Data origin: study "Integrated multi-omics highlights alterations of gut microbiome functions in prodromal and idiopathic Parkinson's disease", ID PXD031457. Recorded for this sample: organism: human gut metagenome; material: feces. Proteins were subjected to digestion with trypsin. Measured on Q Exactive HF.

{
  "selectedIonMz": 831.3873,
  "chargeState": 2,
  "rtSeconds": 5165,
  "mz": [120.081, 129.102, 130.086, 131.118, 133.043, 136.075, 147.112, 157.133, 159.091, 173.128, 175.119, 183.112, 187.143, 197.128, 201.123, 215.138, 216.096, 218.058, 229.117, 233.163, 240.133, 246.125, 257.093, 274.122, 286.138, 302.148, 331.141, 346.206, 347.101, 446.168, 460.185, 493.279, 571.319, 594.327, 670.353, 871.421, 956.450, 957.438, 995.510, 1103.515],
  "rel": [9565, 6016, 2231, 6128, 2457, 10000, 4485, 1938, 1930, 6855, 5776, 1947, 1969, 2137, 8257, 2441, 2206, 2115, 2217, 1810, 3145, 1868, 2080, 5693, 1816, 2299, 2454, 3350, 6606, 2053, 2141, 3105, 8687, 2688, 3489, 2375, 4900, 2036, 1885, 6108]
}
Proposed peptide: LC(+57.02)GEVFGSSMTFGAAK
ID confidence: confident
Formula: C72H112N18O23S2
Precursor neutral mass: 1660.760 Da
Residues the ladder does not order: L1-C2, G7-M10, G13-A15
Fragment annotation:
120.081  imm. F
129.102  y1-H2O
130.086  y1-NH3
133.043  imm. C(cam)
147.112  y1
201.123  y2-NH3
246.125  a2
274.122  b2
286.138  int. GEV
331.141  b3
346.206  y4
347.101  int. C(+57.02)GE
446.168  int. C(+57.02)GEV
460.185  b4
493.279  y5
594.327  y6
956.450  y10
1103.515  y11